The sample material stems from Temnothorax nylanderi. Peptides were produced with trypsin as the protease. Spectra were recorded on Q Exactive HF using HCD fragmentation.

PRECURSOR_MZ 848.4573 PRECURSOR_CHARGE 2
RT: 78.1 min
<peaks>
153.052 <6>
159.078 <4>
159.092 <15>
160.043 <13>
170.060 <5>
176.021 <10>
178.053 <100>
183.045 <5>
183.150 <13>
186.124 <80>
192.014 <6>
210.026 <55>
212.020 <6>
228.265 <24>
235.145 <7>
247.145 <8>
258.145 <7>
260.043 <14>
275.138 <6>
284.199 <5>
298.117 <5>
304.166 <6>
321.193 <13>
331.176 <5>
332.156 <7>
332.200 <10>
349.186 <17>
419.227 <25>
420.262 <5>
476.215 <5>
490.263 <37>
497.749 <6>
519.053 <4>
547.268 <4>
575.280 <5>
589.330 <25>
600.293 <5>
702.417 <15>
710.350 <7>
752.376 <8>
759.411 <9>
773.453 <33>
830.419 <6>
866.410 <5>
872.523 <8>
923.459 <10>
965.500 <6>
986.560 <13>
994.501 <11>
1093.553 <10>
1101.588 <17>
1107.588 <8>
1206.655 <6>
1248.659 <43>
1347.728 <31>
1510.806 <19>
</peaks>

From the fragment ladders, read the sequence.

The precursor sits at m/z 848.4573 with charge 2+, so the neutral mass is 1694.900 Da.

y series, read from the C-terminus, starting from water plus a proton (19.018):
y? 419.227: +400.209 = a stretch of undetermined residues
y? 490.263: +71.036 = A
y? 589.330: +99.067 = V
y? 702.417: +113.087 = L/I
y? 773.453: +71.036 = A
y? 872.523: +99.070 = V
y? 986.560: +114.037 = N
y? 1101.588: +115.028 = D
y? 1248.659: +147.071 = F
y? 1347.728: +99.069 = V
y? 1510.806: +163.078 = Y
The last y ion falls 185.10 short of MH+, which corresponds to K with the terminal +57.02

Here is the b series, read from the N-terminus and starting from a proton (1.007):
b1 186.124: +185.117 = K with the terminal +57.02
b2 349.186: +163.062 = Y
b? 710.350: +361.164 = a stretch of undetermined residues
b? 923.459: +213.109 = a gap (could be G + R, or N + V, in either order)
b? 994.501: +71.042 = A
b? 1107.588: +113.087 = L/I
b? 1206.655: +99.067 = V

What the steps support is (+57.02)-KYVFDNVALVA[400.209]; they leave the rest open. L stands for leucine or isoleucine, which have the same mass.

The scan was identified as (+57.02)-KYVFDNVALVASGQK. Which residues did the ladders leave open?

The gap of 400.209 is SGQK, calculated 400.207.
Whole peptide: calculated 1694.899 Da, measured 1694.900.

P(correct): 85%
Other possibilities: K(+57.02)YVFDNVALVASGQK, probability 5%
Peak assignments under the best match: y4 419.227, y5 490.263, y6 589.330, y7 702.417, y8 773.453, y9 872.523, y10 986.560, y11 1101.588, y12 1248.659, y13 1347.728, y14 1510.806, b1 186.124, b2 349.186, b5 710.350, b7 923.459, b8 994.501, b8^2 497.749, b9 1107.588, b10 1206.655, y2-NH3 258.145, b2-H2O 331.176, b2-NH3 332.156, a2 321.193, a3 420.262, internal-AS 159.078, internal-VF 247.145, internal-VAL 284.199, internal-VFDN 476.215